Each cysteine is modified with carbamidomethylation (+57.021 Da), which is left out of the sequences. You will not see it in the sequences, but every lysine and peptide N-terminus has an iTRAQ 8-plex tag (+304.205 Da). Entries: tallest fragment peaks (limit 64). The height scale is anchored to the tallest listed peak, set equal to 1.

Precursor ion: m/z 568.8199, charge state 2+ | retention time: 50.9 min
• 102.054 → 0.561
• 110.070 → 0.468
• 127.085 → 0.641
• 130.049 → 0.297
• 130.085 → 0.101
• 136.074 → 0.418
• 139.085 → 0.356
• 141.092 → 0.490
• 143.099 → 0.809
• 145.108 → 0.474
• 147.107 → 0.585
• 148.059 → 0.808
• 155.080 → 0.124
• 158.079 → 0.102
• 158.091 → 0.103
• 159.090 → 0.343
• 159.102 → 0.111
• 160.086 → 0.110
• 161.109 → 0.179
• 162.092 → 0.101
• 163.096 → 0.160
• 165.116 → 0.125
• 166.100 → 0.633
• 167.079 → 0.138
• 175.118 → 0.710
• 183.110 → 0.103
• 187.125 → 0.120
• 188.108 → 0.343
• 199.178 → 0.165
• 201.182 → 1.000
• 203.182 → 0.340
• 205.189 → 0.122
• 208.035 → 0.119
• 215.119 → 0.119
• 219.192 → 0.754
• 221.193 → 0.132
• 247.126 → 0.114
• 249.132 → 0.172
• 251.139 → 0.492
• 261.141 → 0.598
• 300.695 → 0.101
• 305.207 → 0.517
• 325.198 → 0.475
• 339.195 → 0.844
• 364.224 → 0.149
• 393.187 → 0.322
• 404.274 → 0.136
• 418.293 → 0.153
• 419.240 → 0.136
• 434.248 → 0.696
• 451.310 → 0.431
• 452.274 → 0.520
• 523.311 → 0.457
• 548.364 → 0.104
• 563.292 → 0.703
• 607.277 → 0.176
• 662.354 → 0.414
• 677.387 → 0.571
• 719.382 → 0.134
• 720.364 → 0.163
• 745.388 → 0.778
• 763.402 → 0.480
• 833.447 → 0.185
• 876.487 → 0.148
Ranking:
  EEVTLLE - fairly confident
  EEVTILE - doubtful
PTMs: only the fixed ones | Calculated monoisotopic mass: 1135.6279 Da | Matched intensity: 27% | Bond coverage: 6 of 6 | From protein: Eukaryotic translation initiation factor 3 subunit B (eIF3b, Q0E940) | Residues: 684-690 | Taxon: Drosophila melanogaster | Measured neutral mass: 1135.625 Da
Annotation (top candidate): {"148.059": "y1", "745.388": "b4-H2O", "563.292": "b2", "434.248": "b1", "261.141": "y2", "102.054": "imm. E", "305.207": "whole tag", "763.402": "b4", "662.354": "b3", "130.049": "y1-H2O", "876.487": "b5"}

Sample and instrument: The specimen is from Drosophila melanogaster. The study asks how Wolbachia (wMel) infection changes the phosphoproteome of the male reproductive system of Drosophila melanogaster, in relation to spermatogenesis. Male reproductive systems from Wolbachia-infected flies and uninfected (Wolbachia-free) flies were compared in three biological replicates each using iTRAQ labelling and phosphopeptide enrichment. Conditions of this sample: material: male reproductive system (testis, accessory gland, ejaculatory duct, ejaculatory bulb); extract: TiO2 phosphopeptide enrichment; mixed conditions: Wolbachia wMel-infected and uninfected males, 3 replicates each. Digestion of the proteins employed trypsin. Instrument and fragmentation method: Q Exactive HF, HCD.